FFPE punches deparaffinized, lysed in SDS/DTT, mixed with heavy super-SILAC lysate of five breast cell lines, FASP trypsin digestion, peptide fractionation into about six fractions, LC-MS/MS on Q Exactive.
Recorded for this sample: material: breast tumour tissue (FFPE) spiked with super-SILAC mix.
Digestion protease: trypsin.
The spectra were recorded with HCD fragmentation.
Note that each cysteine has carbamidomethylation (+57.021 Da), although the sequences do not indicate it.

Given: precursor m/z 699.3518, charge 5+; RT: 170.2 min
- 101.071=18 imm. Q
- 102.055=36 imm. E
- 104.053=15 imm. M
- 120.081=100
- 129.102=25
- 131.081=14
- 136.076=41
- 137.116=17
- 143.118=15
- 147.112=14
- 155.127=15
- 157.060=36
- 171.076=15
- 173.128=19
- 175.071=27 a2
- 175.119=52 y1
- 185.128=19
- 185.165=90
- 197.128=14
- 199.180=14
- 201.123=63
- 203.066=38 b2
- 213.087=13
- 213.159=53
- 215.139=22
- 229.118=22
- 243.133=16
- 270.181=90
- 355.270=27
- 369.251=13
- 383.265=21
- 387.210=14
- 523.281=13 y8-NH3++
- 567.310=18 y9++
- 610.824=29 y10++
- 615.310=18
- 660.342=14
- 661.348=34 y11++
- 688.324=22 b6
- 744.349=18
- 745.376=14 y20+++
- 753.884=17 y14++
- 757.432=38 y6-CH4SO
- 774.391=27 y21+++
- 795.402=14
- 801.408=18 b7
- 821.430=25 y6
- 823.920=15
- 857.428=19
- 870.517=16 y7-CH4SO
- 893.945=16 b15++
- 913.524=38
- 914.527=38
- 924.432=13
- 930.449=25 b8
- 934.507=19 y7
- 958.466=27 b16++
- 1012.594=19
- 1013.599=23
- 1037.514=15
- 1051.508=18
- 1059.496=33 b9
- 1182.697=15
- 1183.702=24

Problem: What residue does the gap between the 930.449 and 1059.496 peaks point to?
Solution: gap=129.047; residue=glutamate (E); residue mass=129.043

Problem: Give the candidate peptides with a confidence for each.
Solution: SDLSRELEEISERLEEAGGATSAQIEM(ox)NKKR
ID confidence: near certain, 99%

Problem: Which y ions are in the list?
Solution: y1, y6, y7, y9, y10, y11, y14, y20 and y21.